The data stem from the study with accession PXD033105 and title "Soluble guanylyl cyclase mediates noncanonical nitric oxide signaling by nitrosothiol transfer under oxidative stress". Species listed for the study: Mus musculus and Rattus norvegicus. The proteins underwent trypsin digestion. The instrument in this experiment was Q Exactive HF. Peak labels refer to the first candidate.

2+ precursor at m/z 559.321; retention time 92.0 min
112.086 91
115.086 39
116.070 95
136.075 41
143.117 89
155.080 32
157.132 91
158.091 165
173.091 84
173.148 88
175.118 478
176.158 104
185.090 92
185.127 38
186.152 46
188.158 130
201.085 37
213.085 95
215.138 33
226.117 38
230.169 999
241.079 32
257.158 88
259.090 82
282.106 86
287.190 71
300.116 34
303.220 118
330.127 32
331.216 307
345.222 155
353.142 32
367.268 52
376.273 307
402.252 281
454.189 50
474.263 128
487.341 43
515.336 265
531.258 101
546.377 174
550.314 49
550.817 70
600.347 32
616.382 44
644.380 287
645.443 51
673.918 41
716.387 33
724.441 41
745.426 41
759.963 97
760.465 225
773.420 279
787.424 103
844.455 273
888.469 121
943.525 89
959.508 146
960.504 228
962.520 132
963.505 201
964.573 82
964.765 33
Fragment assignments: 112.086 (Imm-R-NH3), 158.091 (y1-NH3+), 175.118 (y1+), 230.169 (intact tag), 257.158 (y2-NH3+), 303.220 (a1+), 330.127 (internal EEA), 331.216 (b1+), 345.222 (y3+), 402.252 (b2+), 474.263 (y4+), 487.341 (a3+), 515.336 (b3+), 550.314 (precursor-H2O++), 616.382 (a4+), 644.380 (b4+), 716.387 (y6+), 745.426 (a5+), 773.420 (b5+), 787.424 (y7+), 844.455 (b6+), 943.525 (b7+)
Candidate: (tmt)-TALEEAVR
Chance of being right: 0.99
PTMs: a TMT 6/10/11-plex tag on the N-terminus; Chemical formula: C45[13C]4H85N12[15N]O16; Theoretical neutral mass: 1116.6342 Da; Share of listed intensity explained: 54%; Backbone bonds with an ion: 7 of 7; Stretches of unproven order: none